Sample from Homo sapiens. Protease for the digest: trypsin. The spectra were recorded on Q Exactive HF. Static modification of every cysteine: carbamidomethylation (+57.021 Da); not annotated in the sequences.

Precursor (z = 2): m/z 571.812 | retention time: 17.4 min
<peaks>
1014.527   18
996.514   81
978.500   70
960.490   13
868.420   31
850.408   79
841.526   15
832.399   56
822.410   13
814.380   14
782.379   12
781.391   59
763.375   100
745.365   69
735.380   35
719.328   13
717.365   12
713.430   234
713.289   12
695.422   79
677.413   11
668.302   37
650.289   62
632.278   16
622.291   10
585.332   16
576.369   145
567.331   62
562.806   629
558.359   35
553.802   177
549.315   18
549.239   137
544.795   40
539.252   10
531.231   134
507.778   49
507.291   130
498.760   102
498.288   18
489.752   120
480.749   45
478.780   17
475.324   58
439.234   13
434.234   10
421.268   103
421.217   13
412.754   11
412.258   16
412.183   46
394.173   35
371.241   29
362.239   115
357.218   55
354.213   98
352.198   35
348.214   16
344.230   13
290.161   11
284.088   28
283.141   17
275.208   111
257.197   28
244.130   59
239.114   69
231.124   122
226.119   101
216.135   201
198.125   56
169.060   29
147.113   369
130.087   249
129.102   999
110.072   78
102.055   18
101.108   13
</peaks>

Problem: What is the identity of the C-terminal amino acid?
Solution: K, that is, lysine.

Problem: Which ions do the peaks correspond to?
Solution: y1-H2O at 129.102; precursor-H2O++ at 562.806; y1 at 147.113; y1-NH3 at 130.087; y6 at 713.430; internal SK at 216.135; y5 at 576.369; b5-H2O at 549.239; y9++ at 507.291; b9-H2O++ at 489.752; y3 at 362.239; y2 at 275.208; y7++ at 421.268; b9++ at 498.760; b7-H2O at 763.375; b9 at 996.514; b8-H2O at 850.408; y6-H2O at 695.422; immonium H at 110.072; b9-H2O at 978.500; internal HT at 239.114; b6-H2O at 650.289; internal DK at 244.130; b7 at 781.391; y4 at 475.324; internal SK-H2O at 198.125; y6++ at 357.218; b4-H2O at 412.183; b6 at 668.302; y5-H2O at 558.359; internal HTL at 352.198; b8 at 868.420; b2-H2O at 169.060; y2-H2O at 257.197; b3-H2O at 284.088; y9-H2O++ at 498.288; a1 at 102.055; y8++ at 478.780; y7-H2O++ at 412.258; y6-H2O++ at 348.214; y7 at 841.526; immonium K at 101.108; internal HTLS at 439.234; y3-H2O at 344.230; y7-NH3++ at 412.754

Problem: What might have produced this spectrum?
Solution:
  EGDKHTLSKK [99%]

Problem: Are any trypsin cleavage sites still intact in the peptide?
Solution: The missed-cleavage count is 2, with no cut after K4 and K9.